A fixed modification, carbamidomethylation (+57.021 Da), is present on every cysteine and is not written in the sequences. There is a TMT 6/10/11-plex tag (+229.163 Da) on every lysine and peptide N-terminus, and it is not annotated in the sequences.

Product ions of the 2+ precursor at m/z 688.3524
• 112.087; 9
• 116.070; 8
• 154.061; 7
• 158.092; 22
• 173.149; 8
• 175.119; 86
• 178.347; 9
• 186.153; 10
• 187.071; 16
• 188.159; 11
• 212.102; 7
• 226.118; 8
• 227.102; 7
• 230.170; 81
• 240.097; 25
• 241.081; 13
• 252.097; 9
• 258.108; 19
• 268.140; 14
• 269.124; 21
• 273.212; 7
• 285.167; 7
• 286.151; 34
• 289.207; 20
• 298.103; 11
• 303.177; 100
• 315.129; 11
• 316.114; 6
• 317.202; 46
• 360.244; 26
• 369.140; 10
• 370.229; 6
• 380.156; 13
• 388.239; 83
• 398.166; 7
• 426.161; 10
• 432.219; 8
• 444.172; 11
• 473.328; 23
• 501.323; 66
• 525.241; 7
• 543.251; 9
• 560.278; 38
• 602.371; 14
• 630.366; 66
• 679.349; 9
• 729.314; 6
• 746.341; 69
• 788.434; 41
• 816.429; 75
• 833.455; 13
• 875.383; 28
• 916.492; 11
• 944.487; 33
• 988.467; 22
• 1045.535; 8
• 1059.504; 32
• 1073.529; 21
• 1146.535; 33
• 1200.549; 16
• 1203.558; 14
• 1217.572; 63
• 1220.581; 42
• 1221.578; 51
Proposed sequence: SAIEGEQEQR (high)
Formula: C53[13C]4H95N16[15N]O22; Bonds covered: 8 of 9
Fragment matches: {"imm(R-17)": 112.09, "y1-17": 158.09, "y1": 175.12, "internal EG": 187.07, "intact tag": 230.17, "internal EQ-18": 240.10, "internal EQ": 258.11, "y2-18": 285.17, "y2-17": 286.15, "a1": 289.21, "internal EGE-18": 298.10, "y2": 303.18, "internal GEQ": 315.13, "internal EGE": 316.11, "b1": 317.20, "a2": 360.24, "b2-18": 370.23, "b2": 388.24, "y3": 432.22, "internal EGEQ": 444.17, "a3": 473.33, "b3": 501.32, "y4-17": 543.25, "y4": 560.28, "a4": 602.37, "b4": 630.37, "prec-18^2+": 679.35, "y6-17": 729.31, "y6": 746.34, "a6": 788.43, "b6": 816.43, "y7": 875.38, "a7": 916.49, "b7": 944.49, "y8": 988.47, "a8": 1045.54, "y9": 1059.50, "b8": 1073.53}

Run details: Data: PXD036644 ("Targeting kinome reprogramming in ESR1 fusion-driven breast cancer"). Species listed for the study: Homo sapiens and Mus musculus. The study profiles proteome, phosphoproteome and enriched kinome of estrogen receptor-positive breast cancer patient-derived xenograft tumors, including ESR1 fusion-driven models, to find kinase reprogramming that could be targeted. Tumors were compared in multiplexed TMT experiments with deep fractionation and by targeted kinobead assays. Recorded for this sample: material: patient-derived xenograft tumor; clinical group: ER-positive breast cancer; fraction: 04. The peptides result from digestion with trypsin. Fragmentation by HCD; spectra measured on LTQ Orbitrap.